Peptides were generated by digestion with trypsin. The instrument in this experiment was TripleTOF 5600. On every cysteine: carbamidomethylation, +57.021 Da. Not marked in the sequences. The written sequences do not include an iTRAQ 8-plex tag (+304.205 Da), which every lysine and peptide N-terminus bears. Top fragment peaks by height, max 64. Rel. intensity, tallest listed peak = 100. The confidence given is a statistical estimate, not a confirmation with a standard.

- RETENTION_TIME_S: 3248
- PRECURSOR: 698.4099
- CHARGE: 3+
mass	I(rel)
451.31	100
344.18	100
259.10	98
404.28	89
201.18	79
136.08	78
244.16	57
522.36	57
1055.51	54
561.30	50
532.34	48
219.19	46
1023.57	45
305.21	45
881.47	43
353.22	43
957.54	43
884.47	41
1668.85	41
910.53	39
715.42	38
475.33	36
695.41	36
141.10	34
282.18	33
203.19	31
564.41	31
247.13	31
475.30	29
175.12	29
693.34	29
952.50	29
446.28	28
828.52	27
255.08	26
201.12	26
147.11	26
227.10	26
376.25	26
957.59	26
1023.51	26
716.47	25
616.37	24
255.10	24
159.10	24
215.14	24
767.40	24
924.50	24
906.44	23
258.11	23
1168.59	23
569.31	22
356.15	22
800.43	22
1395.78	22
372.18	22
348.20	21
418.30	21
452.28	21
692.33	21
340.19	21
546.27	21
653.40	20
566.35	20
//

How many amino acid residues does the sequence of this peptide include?
Residues: 14.

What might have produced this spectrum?
VPDVIEIISGSDLK
Confidence: 99%

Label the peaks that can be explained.
tag ion = 305.21, b1 = 404.28, y1 = 451.31, y2 = 564.41, b3 = 616.37, b4 = 715.42, b5 = 828.52, y6 = 910.53, b6 = 957.54

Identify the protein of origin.
Uncharacterized protein (Ahy_B06g081140, A0A444YK65), residues 962 to 975.

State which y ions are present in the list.
y1, y2 and y6.